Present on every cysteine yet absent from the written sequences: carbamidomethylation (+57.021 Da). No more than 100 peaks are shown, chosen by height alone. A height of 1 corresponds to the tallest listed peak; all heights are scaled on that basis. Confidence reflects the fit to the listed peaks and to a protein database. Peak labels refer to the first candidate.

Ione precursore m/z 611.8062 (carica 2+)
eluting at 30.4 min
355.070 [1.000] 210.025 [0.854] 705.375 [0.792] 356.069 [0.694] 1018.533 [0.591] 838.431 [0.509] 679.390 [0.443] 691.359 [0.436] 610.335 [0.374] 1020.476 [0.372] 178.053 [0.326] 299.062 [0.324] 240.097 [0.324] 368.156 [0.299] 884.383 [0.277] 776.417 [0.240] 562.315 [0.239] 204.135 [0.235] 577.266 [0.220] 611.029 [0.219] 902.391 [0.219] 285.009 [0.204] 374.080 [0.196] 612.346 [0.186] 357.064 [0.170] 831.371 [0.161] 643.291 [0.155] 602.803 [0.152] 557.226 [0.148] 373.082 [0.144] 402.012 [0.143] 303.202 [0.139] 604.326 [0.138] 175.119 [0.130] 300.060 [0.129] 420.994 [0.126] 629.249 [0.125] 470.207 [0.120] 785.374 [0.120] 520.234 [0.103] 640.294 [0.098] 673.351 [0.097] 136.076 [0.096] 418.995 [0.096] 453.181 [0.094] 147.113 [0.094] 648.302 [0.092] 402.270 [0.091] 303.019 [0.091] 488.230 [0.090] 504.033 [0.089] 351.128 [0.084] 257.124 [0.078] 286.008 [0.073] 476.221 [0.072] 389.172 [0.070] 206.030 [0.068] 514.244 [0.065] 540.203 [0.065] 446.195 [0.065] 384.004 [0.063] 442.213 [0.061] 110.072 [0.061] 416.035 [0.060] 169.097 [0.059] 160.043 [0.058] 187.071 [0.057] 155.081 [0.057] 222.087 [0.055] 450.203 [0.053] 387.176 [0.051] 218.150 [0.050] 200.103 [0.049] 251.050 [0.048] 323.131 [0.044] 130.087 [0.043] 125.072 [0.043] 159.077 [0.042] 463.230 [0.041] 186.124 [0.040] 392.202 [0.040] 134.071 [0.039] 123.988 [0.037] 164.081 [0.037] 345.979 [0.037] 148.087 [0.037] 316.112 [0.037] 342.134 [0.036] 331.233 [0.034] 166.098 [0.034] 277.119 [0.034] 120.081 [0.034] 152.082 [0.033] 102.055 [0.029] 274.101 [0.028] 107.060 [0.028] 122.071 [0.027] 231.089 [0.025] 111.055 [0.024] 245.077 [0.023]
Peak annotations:
y1 147.113
y2 204.135
y3 303.202
y6 562.315
y7 691.359
y8 838.431
b2 257.124
y1-NH3 130.087
y2-H2O 186.124
y7-H2O 673.351
b2-NH3 240.097
b3-NH3 368.156
b4-H2O 514.244
b5-H2O 643.291
b7-H2O 831.371
b8-H2O 902.391
parent-H2O++ 602.803
E immonium 102.055
F immonium 120.081
Candidate: QQQFETSAVGK
Posterior probability: 99%
Chemical formula: C52H83N15O19 | Theoretical neutral mass: 1221.5990 Da | Precursor error: -0.9 ppm | Share of listed intensity explained: 22% | Cleavages seen: 7 of 10

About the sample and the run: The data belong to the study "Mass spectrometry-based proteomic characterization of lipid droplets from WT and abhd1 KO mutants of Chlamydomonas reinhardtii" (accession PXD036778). Taxon: Chlamydomonas reinhardtii. Lipid droplets isolated by sucrose gradient flotation from French-press lysed N-starved cells, detergent and salt washed, trypsin digested, nanoLC-MS/MS on Q Exactive HF, label-free. Recorded for this sample: material: isolated lipid droplets; treatment: nitrogen starvation; genotype: abhd1-1 knockout. Enzymatic digestion was performed using trypsin. The mass spectrometer used for acquisition was Q Exactive HF.